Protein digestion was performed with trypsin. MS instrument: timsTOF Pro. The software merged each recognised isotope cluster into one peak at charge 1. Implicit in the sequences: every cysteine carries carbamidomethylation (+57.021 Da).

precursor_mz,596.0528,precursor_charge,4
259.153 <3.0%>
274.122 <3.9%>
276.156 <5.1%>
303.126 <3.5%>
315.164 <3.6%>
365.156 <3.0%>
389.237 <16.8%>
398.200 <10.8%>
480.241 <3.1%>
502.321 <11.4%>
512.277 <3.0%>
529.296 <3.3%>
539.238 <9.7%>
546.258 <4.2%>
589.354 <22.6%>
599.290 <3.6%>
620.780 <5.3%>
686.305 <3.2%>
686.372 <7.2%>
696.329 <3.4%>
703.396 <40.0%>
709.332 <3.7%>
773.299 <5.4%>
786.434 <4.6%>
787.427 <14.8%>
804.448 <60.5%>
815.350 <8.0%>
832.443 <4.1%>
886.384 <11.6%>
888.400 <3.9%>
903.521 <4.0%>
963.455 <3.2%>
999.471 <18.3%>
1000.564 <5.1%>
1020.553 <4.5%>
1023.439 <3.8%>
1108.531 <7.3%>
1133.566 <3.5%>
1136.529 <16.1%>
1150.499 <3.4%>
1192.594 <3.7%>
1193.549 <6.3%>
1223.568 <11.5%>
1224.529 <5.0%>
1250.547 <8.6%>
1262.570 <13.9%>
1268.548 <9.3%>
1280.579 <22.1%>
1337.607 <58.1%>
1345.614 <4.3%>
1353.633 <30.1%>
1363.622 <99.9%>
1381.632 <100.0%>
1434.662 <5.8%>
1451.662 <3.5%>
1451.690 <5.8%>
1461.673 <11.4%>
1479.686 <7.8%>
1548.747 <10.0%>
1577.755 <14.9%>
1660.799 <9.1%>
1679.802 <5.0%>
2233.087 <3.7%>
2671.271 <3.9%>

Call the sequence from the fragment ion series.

Precursor neutral mass is 2380.182 Da (m/z 596.0528, charge state 4+).

Reading from the C-terminal end, the y series starts at water plus a proton (19.018):
y2 276.156: +257.138 = a gap (could be E + K, or R + T, in either order)
y3 389.237: +113.081 = L/I
y4 502.321: +113.084 = L/I
y5 589.354: +87.033 = S
y6 703.396: +114.042 = N
y7 804.448: +101.052 = T
y8 903.521: +99.073 = V
y9 1000.564: +97.043 = P
Last y -> MH+ (whole peptide): 1380.63 = an open gap

b ladder (N-terminus first), start = proton (1.007):
b2 274.122: +273.115 = a gap (could be C(+57.02) + L/I, or S + W, in either order)
b4 539.238: +265.116 = a gap (could be H + Q, in either order)
b5 686.305: +147.067 = F
b6 815.350: +129.045 = E
b7 886.384: +71.034 = A
b8 999.471: +113.087 = L/I
b9 1136.529: +137.058 = H
b10 1223.568: +87.039 = S
b11 1280.579: +57.011 = G
b12 1381.632: +101.053 = T
b14 1577.755: +196.123 = a gap (could be P + V, in either order)

Reading, N- to C-terminus: <273.115><265.116>FEALHSGTPVTNSLL<257.138> (unresolved stretches are given as masses). L is written for L/I.

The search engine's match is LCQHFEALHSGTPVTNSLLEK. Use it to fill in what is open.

LC(cam) accounts for the 273.115 gap (calc. 273.115).
QH accounts for the 265.116 gap (calc. 265.117).
EK accounts for the 257.138 gap (calc. 257.138).
Total: 2380.185 Da calculated, 2380.182 Da from the precursor.

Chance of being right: 99%
Peak identities:
276.156,y2 +EK
389.237,y3 +L
502.321,y4 +L
589.354,y5 +S
703.396,y6 +N
804.448,y7 +T
903.521,y8 +V
1000.564,y9 +P
274.122,b2 +LC
539.238,b4 +QH
686.305,b5 +F
815.350,b6 +E
886.384,b7 +A
999.471,b8 +L
1136.529,b9 +H
1223.568,b10 +S
1280.579,b11 +G
1381.632,b12 +T
1577.755,b14 +PV
686.372,y6-NH3
786.434,y7-H2O
787.427,y7-NH3
1262.570,b11-H2O
1363.622,b12-H2O
1461.673,b13-NH3
1660.799,b15-H2O
888.400,b16-NH3²⁺
1108.531,a9
1353.633,a12
315.164,VTN internal